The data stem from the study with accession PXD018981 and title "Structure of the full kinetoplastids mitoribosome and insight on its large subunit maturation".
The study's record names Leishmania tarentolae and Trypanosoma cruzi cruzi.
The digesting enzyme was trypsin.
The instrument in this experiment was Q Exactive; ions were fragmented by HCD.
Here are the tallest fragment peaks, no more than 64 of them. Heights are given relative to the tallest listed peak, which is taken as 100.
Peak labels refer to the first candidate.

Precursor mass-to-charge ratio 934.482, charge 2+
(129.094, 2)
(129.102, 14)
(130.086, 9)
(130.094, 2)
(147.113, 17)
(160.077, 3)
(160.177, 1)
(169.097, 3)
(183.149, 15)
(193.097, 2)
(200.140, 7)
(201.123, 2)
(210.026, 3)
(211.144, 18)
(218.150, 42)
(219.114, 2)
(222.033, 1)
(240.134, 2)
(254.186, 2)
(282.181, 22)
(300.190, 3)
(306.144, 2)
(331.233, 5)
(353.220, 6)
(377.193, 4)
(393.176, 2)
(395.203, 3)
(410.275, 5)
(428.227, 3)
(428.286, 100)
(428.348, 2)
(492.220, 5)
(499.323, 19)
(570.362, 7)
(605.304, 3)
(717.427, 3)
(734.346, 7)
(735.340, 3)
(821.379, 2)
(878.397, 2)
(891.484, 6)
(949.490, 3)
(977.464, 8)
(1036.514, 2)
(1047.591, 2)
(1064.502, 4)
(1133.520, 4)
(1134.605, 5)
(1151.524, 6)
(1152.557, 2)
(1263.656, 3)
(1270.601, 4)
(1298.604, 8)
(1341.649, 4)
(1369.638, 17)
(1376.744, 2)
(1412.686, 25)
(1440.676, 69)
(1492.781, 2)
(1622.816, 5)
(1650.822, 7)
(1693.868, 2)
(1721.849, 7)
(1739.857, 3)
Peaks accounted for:
* 129.102 = y1-18
* 130.086 = y1-17
* 147.113 = y1
* 169.097 = int AP
* 183.149 = int PL-28
* 193.097 = a2
* 200.140 = y2-18
* 201.123 = y2-17
* 211.144 = int PL
* 218.150 = y2
* 219.114 = int FA
* 240.134 = int AAP
* 282.181 = int APL
* 306.144 = int SFA
* 331.233 = y3
* 353.220 = int AAPL
* 377.193 = b3
* 393.176 = int SSFA
* 410.275 = y4-18
* 428.286 = y4
* 492.220 = b4
* 499.323 = y5
* 570.362 = y6
* 605.304 = b5
* 717.427 = y7
* 734.346 = b6
* 821.379 = b7
* 878.397 = b8
* 977.464 = b9
* 1047.591 = y11
* 1064.502 = b10
* 1133.520 = b11-18
* 1134.605 = y12
* 1151.524 = b11
* 1263.656 = y13
* 1270.601 = a12
* 1298.604 = b12
* 1341.649 = a13
* 1369.638 = b13
* 1376.744 = y14
* 1412.686 = a14
* 1440.676 = b14
* 1622.816 = a16
* 1650.822 = b16
* 1721.849 = b17
Rank 1: GYRDIESGVSSFAAPLAK
Assignment confidence: 99%
Modified residues: none
Elemental formula: C83H130N22O27
Theoretical neutral mass: 1866.9476 Da
Cleavages seen: 15 of 17
From protein: Uncharacterized protein (LtaPh_2214500, A0A640KHV4)
Location: 120-137
Organism: Leishmania tarentolae